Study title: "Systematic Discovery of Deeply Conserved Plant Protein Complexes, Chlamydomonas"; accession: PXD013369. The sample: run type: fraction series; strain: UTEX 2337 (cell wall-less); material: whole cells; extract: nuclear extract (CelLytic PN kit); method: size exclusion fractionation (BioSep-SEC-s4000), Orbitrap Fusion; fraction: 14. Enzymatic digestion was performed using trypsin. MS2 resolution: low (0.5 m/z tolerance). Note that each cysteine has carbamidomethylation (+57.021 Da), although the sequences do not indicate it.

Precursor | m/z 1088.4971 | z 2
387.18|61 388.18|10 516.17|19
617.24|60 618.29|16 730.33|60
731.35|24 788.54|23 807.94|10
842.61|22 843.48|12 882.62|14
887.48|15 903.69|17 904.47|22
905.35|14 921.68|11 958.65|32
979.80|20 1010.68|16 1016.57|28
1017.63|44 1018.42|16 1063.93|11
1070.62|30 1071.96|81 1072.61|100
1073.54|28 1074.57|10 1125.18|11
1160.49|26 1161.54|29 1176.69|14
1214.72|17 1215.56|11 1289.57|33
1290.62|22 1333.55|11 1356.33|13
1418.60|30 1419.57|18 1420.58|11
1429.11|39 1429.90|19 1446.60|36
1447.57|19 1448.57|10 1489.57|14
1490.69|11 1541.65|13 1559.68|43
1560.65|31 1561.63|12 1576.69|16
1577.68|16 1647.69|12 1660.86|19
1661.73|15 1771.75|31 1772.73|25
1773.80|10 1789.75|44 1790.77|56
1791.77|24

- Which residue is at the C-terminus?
  That is arginine (R).

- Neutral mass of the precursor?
  The neutral mass is 2174.980 Da, from (m/z − 1.00728) × 2.

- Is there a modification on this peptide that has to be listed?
  The answer is no.

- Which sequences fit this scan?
  SAVAAEASAEESDDIITEPDR (0.99)

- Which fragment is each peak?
  387.18 = y3; 388.18 = y3 M+1; 516.17 = y4; 617.24 = y5; 618.29 = y5 M+1; 730.33 = y6; 731.35 = y6 M+1; 843.48 = y7; 887.48 = b10; 958.65 = y8; 1016.57 = b11; 1160.49 = y10; 1289.57 = y11; 1290.62 = y11 M+1; 1333.55 = b14; 1418.60 = y12; 1419.57 = y12 M+1; 1446.60 = b15; 1447.57 = b15 M+1; 1489.57 = y13; 1490.69 = y13 M+1; 1541.65 = b16-H2O; 1559.68 = b16; 1560.65 = b16 M+1; 1576.69 = y14; 1577.68 = y14 M+1; 1647.69 = y15; 1660.86 = b17; 1661.73 = b17 M+1; 1771.75 = b18-H2O; 1772.73 = b18-H2O M+1; 1789.75 = b18; 1790.77 = b18 M+1

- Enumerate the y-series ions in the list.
  y3, y4, y5, y6, y7, y8, y10, y11, y12, y13, y14 and y15.